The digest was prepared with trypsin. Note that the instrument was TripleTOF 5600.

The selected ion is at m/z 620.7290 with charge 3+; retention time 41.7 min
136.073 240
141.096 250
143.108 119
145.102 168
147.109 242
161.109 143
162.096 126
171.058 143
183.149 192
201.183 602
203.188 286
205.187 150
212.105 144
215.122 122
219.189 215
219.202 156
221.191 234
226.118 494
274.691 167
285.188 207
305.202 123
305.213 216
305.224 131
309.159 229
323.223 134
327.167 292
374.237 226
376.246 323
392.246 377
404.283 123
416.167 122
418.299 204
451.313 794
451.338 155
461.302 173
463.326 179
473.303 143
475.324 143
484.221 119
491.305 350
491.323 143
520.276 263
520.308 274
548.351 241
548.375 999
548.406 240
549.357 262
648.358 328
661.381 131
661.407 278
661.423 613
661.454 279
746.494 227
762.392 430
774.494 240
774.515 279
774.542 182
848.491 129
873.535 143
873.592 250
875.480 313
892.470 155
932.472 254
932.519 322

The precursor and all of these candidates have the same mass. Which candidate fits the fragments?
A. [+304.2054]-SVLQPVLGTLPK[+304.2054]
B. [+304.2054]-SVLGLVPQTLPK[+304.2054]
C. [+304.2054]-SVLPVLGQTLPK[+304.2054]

Candidate B. The b and y ions that match come to 6 for A, 8 for B and 6 for C.

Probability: 99%
Peak annotations:
* 451.313 = y1
* 548.375 = y2
* 274.691 = y2++
* 661.454 = y3
* 392.246 = b1
* 491.305 = b2
* 661.423 = b4
* 774.494 = b5
* 873.535 = y5-NH3
* 473.303 = b2-H2O
* 463.326 = a2
* 309.159 = internal PQT-H2O
* 327.167 = internal PQT
* 305.213 = tag ion